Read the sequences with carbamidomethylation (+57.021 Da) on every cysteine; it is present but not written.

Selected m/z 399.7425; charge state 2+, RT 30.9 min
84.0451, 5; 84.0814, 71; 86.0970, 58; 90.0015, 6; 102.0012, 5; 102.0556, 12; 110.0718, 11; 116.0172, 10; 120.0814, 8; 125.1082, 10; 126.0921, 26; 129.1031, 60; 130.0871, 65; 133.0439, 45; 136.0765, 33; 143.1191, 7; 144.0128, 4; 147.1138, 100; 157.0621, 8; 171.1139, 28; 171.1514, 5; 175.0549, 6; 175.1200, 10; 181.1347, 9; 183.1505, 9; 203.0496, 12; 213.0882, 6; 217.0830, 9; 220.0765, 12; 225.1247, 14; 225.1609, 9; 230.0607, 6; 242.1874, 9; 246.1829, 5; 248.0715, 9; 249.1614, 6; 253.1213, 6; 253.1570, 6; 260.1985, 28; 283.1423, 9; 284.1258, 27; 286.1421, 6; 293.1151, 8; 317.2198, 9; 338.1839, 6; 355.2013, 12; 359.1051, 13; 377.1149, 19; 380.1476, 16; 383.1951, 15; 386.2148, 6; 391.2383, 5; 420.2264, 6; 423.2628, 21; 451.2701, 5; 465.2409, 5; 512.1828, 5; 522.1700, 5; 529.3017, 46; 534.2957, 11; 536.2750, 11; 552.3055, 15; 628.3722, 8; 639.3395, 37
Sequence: (+42.01)-KVPDAVK
Certainty: 90%
Molecular formula: C36H63N9O11
Share of listed intensity explained: 45%
Backbone bonds with an ion: 5 of 6
Observed mass: 797.470 Da
Assignments: 147.1138 y1, 246.1829 y2, 317.2198 y3, 529.3017 y5, 628.3722 y6, 171.1139 b1, 129.1031 y1-H2O, 130.0871 y1-NH3, 253.1570 b2-NH3, 465.2409 b4-NH3, 536.2750 b5-NH3, 143.1191 a1, 242.1874 a2, 284.1258 internal-PDA, 286.1421 internal-DAV, 383.1951 internal-VPDA, 84.0814 Imm-K-NH3

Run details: Species: Bombyx mori. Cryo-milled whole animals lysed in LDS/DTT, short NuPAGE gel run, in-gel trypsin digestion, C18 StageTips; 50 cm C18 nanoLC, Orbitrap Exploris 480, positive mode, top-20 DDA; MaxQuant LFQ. Sample conditions: material: whole animal; time: egg, freshly laid (white); stage: egg. Digestion protease: trypsin. Instrument used: Orbitrap Exploris 480. Fragmentation used: HCD.